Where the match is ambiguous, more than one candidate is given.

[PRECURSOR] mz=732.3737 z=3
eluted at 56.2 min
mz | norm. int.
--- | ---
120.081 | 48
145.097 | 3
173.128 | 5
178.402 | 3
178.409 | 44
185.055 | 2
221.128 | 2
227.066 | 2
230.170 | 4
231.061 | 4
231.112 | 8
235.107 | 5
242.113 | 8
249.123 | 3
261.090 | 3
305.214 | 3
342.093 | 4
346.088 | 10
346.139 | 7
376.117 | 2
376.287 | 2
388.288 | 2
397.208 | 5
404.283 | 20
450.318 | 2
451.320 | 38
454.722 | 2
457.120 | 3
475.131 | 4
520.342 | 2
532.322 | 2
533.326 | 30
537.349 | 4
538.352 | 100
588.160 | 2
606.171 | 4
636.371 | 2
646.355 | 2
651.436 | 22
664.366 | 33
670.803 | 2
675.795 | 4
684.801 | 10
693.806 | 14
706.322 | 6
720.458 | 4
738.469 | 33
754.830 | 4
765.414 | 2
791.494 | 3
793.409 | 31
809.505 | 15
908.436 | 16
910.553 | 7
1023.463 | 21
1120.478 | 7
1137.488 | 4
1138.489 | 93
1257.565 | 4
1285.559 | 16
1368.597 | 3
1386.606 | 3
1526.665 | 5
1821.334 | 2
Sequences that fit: {"[TMTpro]-VEMEDDDFTASLSK[TMTpro]": 0.99}
Elemental formula: C82[13C]14H153N17[15N]4O34S | Theoretical neutral mass: 2194.0961 Da | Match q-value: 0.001 | Source protein: Voltage-dependent calcium channel subunit alpha-2/delta-1 (CACNA2D1, P54289) | Species: Homo sapiens | Measured neutral mass: 2194.099 Da | Termini: one end was not made by the enzyme
Marked peaks:
451.320 y1
538.352 y2
651.436 y3
738.469 y4
809.505 y5
910.553 y6
404.283 b1
533.326 b2
664.366 b3
793.409 b4
908.436 b5
1023.463 b6
1138.489 b7
1285.559 b8
1386.606 b9
520.342 y2-H2O
720.458 y4-H2O
791.494 y5-H2O
646.355 b3-H2O
1120.478 b7-H2O
1368.597 b9-H2O
1526.665 b11-H2O
376.287 a1
636.371 a3
765.414 a4
1257.565 a8
221.128 FT-CO internal
231.061 DD internal
231.112 FT-H2O internal
249.123 FT internal
261.090 EM internal
346.088 DDD internal
376.117 MED internal
475.131 EDDD internal
120.081 F immonium
305.214 whole tag

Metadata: Sampled organism(s): Homo sapiens. The sample was digested using trypsin. Setup: Orbitrap Fusion Lumos, HCD.